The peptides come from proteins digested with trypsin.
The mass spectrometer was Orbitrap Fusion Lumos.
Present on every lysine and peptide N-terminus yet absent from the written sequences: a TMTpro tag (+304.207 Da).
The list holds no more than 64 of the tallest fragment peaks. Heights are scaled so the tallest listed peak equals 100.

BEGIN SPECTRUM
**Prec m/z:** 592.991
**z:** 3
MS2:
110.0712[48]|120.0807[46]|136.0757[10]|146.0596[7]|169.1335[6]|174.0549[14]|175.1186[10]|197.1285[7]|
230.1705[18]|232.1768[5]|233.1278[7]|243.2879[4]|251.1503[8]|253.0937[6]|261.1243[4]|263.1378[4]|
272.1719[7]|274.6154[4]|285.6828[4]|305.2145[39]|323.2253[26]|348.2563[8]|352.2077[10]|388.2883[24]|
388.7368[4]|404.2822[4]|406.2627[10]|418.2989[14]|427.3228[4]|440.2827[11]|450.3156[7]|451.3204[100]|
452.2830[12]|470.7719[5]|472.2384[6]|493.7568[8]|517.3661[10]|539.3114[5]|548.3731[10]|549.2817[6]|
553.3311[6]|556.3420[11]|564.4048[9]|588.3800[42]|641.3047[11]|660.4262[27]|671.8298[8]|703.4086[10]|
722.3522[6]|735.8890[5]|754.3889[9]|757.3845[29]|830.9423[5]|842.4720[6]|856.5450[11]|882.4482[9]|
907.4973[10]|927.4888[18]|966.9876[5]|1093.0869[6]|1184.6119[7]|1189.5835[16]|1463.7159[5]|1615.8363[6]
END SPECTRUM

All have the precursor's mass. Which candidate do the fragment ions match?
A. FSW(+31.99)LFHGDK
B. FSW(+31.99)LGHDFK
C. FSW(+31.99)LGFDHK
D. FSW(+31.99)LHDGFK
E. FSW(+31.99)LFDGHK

Answer: C
Matched b and y ions by option: 5 for A, 6 for B, 10 for C, 5 for D and 7 for E.

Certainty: highly likely, 90%
Marked peaks: 110.0712 = H immonium | 120.0807 = F immonium | 253.0937 = int DH | 305.2145 = tag ion | 352.2077 = y3++ | 451.3204 = y1 | 452.2830 = b1 | 539.3114 = b2 | 588.3800 = y2 | 703.4086 = y3 | 757.3845 = b3 | 907.4973 = y5 | 927.4888 = b5 | 1189.5835 = b7